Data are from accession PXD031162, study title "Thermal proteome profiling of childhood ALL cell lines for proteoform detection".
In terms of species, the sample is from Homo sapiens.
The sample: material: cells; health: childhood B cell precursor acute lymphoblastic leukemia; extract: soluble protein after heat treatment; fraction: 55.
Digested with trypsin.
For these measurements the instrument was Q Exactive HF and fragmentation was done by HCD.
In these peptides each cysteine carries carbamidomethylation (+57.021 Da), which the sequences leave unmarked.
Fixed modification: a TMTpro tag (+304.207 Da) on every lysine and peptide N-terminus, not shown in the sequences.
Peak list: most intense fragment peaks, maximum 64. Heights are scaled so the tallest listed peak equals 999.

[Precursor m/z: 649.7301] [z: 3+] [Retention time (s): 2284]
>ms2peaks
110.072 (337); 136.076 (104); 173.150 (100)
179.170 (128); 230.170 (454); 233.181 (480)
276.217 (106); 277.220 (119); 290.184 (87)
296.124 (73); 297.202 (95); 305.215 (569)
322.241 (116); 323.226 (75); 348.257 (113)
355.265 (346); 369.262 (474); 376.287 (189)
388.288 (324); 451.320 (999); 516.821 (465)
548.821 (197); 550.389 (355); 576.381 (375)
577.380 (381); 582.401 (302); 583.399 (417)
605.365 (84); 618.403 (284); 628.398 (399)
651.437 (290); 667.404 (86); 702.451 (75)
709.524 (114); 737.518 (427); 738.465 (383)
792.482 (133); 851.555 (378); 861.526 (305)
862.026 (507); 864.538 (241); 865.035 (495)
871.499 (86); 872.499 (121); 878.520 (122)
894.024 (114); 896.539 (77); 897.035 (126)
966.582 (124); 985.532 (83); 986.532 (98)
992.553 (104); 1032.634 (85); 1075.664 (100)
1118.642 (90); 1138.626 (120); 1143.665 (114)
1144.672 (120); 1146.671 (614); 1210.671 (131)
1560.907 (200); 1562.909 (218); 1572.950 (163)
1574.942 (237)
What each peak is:
whole tag 305.215
b1++ 369.262
y1 451.320
b4++ 548.821
y2 550.389
b5++ 605.365
prec-CH4SO+++ 628.398
y3 651.437
a1 709.524
b1 737.518
y4 738.465
y5 851.555
y6 966.582
b4-CH4SO 1032.634
y8-CH4SO 1146.671
y8 1210.671
ID: KPM(+15.99)DLSTVK (0.99)
PTMs: oxidation on M3
Formula: C68[13C]21H154N14[15N]6O24S
Explained intensity: 37%
Bond coverage: 7 of 8
From protein: E3 ubiquitin-protein ligase TRIM33 (TRIM33, Q9UPN9)
Location: 999-1007
Protein's organism: Homo sapiens
Observed mass: 1946.168 Da